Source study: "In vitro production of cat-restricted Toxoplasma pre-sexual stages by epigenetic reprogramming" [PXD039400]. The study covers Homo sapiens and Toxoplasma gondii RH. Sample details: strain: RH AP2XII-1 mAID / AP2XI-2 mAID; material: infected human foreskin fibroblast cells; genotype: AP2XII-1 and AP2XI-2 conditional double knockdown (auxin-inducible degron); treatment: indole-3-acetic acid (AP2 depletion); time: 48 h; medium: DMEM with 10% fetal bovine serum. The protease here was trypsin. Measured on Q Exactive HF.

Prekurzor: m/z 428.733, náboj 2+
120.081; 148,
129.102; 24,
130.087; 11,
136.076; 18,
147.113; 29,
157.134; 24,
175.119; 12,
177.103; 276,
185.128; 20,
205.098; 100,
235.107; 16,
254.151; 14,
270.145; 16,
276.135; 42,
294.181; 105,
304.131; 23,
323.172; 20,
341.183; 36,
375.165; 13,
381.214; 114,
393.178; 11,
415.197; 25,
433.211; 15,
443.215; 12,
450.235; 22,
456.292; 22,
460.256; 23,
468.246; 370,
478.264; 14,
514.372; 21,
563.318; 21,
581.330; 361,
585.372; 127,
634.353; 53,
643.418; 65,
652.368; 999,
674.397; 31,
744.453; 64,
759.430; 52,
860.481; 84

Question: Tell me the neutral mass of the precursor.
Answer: M = (m/z − 1.00728) × 2 = 855.451 Da.

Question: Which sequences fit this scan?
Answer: GFALSSFK [99%]

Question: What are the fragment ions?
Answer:
- 120.08: Imm-F
- 129.10: y1-H2O
- 130.09: y1-NH3
- 147.11: y1
- 157.13: internal AL-CO
- 177.10: a2
- 185.13: internal AL
- 205.10: b2
- 235.11: internal SF
- 276.14: b3
- 294.18: y2
- 381.21: y3
- 450.24: y4-H2O
- 468.25: y4
- 563.32: y5-H2O
- 581.33: y5
- 634.35: y6-H2O
- 652.37: y6

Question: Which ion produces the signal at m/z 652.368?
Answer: The signal at m/z 652.368 is annotated y6: the last 6 residues (ALSSFK), charge 1+.

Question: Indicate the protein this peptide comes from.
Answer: isocitrate dehydrogenase (NADP(+)) (TGVEG_313140, A0A125YST2, Toxoplasma gondii), residues 361 to 368 (other genes whose proteins hold it: 1).